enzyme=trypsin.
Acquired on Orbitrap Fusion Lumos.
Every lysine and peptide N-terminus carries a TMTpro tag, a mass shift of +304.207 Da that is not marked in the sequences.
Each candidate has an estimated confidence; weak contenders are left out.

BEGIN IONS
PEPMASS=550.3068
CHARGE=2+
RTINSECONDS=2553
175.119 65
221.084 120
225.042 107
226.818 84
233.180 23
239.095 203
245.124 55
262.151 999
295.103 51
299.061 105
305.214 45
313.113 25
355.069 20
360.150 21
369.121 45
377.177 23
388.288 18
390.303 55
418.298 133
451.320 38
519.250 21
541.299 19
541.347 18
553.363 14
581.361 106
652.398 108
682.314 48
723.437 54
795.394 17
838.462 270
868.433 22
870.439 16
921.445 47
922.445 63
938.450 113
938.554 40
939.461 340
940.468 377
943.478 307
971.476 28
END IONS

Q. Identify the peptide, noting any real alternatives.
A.
  LYAADSR - 99%

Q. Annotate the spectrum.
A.
m/z 175.119: y1
m/z 262.151: y2
m/z 377.177: y3
m/z 519.250: y5
m/z 682.314: y6
m/z 418.298: b1
m/z 581.361: b2
m/z 652.398: b3
m/z 723.437: b4
m/z 838.462: b5
m/z 245.124: y2-17
m/z 360.150: y3-17
m/z 390.303: a1
m/z 553.363: a2
m/z 541.299: precursor-18^2+
m/z 305.214: cleaved tag

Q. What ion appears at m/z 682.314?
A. Ion y6 is the peak at m/z 682.314: the last 6 residues (YAADSR), charge 1+.